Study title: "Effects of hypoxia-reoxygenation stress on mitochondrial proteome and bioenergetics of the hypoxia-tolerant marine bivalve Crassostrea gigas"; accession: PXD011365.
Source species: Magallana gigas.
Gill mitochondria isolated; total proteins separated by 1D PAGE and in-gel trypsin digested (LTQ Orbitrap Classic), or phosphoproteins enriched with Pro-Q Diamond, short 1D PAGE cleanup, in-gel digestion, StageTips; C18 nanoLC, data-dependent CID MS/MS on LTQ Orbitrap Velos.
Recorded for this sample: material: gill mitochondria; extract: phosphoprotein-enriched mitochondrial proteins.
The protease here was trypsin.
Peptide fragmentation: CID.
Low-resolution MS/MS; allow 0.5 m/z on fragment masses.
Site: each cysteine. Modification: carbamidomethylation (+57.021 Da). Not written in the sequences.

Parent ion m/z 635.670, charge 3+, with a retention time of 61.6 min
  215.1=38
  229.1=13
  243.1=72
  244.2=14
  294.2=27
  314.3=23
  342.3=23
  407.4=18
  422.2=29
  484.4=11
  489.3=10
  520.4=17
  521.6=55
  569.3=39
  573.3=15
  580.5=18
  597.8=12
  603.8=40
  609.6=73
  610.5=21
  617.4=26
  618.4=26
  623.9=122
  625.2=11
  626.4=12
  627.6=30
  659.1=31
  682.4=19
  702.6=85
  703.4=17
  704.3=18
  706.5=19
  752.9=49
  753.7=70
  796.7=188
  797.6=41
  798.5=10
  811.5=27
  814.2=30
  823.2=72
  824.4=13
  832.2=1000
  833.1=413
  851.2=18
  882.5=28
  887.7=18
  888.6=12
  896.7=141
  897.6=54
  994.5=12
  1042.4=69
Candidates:
* IEASTSVPEREPISVYK, 98%
Modifications: none; Molecular formula: C84H137N21O29; Theoretical neutral mass: 1903.9891 Da; Intensity explained: 50%; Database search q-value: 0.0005; Measured neutral mass: 1903.988 Da; Residues whose order the peaks leave open: V7-K17
What each peak is:
| m/z | ion |
|---|---|
| 215.1 | a_2 |
| 243.1 | b_2 |
| 314.3 | b_3 |
| 659.1 | y_11 2+ |
| 702.6 | y_12 2+ |
| 752.9 | y_13 2+ |
| 796.7 | y_14 2+ |
| 832.2 | y_15 2+ |
| 896.7 | y_16 2+ |